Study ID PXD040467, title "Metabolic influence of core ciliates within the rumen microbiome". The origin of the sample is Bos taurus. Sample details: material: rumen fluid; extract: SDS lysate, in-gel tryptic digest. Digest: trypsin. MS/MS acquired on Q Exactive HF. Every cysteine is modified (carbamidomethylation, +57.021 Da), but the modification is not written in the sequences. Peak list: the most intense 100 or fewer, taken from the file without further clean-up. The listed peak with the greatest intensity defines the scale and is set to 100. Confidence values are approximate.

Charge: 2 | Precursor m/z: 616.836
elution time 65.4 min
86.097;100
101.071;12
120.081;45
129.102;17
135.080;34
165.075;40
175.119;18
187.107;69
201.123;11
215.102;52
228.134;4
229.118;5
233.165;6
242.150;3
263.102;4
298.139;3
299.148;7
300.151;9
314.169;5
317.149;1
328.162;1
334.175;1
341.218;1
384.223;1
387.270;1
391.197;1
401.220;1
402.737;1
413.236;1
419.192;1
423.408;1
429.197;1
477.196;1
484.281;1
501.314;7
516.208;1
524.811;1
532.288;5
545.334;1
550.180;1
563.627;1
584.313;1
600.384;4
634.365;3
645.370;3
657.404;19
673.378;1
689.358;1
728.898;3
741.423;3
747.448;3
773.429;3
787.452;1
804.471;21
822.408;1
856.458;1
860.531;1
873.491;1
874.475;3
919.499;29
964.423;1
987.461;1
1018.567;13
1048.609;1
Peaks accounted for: y_1 = 175.12; y_3 = 387.27; y_4 = 501.31; y_5 = 600.38; y_6 = 657.40; y_7 = 804.47; y_7^2 = 402.74; y_8 = 919.50; y_9 = 1018.57; b_2 = 215.10; b_3 = 314.17; b_4 = 429.20; y_7-17 = 787.45; a_2 = 187.11; internal NL = 228.13; internal DF = 263.10; internal GVNL = 384.22; internal VDFG = 419.19; imm(L/I) = 86.10; imm(F) = 120.08
What it could be: {"DVVDFGVNLVR": "near certain, 99%"}
Molecular formula: C55H89N15O17; Calculated mass: 1231.6561 Da; Explained intensity: 67%; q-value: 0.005; Observed mass: 1231.657 Da; Specificity: one end was not made by the enzyme